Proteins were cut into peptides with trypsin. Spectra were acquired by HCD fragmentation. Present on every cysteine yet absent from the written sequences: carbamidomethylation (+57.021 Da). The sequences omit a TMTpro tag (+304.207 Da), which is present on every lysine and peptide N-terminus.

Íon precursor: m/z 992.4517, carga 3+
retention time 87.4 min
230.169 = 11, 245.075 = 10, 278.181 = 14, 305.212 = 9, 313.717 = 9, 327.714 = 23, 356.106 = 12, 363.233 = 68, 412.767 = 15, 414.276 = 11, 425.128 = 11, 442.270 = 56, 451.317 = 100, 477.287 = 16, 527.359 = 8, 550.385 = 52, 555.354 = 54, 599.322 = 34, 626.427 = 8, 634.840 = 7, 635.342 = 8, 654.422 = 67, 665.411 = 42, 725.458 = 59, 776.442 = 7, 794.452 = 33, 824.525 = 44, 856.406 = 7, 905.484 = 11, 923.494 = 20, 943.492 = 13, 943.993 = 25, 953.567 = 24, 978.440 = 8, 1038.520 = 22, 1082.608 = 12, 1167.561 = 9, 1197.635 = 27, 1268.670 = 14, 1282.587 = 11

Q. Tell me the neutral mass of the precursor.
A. Using (m/z − 1.00728) × 3, the mass is 2974.333 Da.

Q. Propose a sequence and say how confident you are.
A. HLVAVEEDAES[+79.9663]EDEDEEDVK
ID confidence: 99%

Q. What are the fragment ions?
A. internal-ED at 245.075 | b2(2+) at 278.181 | intact tag at 305.212 | b3(2+) at 327.714 | b4(2+) at 363.233 | b5(2+) at 412.767 | a1 at 414.276 | b1 at 442.270 | y1 at 451.317 | b6(2+) at 477.287 | a2 at 527.359 | y2 at 550.385 | b2 at 555.354 | b8(2+) at 599.322 | a3 at 626.427 | b9(2+) at 634.840 | b9(2+) M+1 at 635.342 | b3 at 654.422 | y3 at 665.411 | b4 at 725.458 | y4-H2O at 776.442 | y4 at 794.452 | b5 at 824.525 | y5-H2O at 905.484 | y5 at 923.494 | b6 at 953.567 | y6 at 1038.520 | b7 at 1082.608 | y7 at 1167.561 | b8 at 1197.635 | b9 at 1268.670 | y8 at 1282.587

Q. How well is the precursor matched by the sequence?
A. Since the calculated m/z is 992.4561, the error works out to -4.5 ppm.